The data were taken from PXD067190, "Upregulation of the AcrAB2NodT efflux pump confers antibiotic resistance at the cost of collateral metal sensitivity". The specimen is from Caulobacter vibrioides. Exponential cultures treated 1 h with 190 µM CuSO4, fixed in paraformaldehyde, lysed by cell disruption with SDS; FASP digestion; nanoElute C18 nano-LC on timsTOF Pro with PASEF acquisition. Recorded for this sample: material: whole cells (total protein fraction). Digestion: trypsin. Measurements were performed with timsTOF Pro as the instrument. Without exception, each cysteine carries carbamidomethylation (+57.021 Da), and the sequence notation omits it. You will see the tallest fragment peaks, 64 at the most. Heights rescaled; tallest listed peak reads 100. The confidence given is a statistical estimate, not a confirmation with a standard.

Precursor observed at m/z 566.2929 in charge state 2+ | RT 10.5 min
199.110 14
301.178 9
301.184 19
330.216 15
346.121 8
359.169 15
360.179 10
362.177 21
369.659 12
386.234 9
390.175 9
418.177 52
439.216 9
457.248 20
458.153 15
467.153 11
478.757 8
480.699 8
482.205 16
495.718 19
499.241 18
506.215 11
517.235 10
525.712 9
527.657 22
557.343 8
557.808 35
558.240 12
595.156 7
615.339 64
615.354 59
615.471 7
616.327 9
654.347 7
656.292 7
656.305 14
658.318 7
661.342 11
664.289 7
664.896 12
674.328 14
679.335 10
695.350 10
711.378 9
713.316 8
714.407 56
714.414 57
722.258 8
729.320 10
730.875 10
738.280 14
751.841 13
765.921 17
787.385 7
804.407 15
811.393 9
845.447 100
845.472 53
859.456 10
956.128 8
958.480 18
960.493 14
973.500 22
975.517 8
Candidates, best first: {"GTQMVGGVTPGK": "80%"}
Fragment matches:
845.45	y9
615.34	y7
714.41	y8
418.18	b4
973.50	y10
301.18	y3
499.24	b5-H2O
359.17	int QMV
517.24	b5
390.18	a4
713.32	b8-NH3